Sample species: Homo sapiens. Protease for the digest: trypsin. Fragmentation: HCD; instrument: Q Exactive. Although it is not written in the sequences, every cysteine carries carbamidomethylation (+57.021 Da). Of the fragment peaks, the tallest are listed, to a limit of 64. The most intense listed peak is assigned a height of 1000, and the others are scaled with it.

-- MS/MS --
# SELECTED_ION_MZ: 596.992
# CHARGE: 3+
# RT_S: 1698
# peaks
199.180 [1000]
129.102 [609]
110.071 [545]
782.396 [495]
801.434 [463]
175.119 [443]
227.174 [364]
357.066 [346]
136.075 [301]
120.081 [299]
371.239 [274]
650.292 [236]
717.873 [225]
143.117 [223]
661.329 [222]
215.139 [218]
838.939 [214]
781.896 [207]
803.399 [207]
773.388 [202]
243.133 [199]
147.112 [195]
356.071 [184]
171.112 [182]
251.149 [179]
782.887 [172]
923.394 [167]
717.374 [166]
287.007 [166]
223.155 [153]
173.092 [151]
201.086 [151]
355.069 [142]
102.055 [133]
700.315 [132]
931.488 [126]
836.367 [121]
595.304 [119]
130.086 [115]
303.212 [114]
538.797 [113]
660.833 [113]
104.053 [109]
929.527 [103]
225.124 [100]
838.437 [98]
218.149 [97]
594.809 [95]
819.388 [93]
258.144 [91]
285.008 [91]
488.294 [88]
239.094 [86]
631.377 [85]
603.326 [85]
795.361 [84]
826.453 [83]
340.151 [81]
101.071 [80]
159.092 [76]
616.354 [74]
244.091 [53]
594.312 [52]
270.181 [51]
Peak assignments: 101.07: immonium Q | 102.06: immonium E | 120.08: immonium F | 175.12: y(1) | 199.18: a(2) | 227.17: b(2) | 303.21: y(2) | 488.29: y(4) | 538.80: y(9)^2 | 594.81: y(10)-17^2 | 603.33: y(10)^2 | 616.35: y(5) | 660.83: y(11)^2 | 717.37: y(12)^2 | 717.87: y(12)^2 isotope | 773.39: y(13)-17^2 | 781.90: y(13)^2 | 801.43: y(7) | 838.44: y(14)^2 | 929.53: y(8)
Call: ILELDQ[Deamidated]FKGQQGQKR
P(correct): 0.98
Modifications: deamidation on Q6; Elemental formula: C78H129N23O25; Monoisotopic mass: 1787.9530 Da; Cleavages seen: 12 of 14; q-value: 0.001; Species: Homo sapiens; Measured neutral mass: 1787.954 Da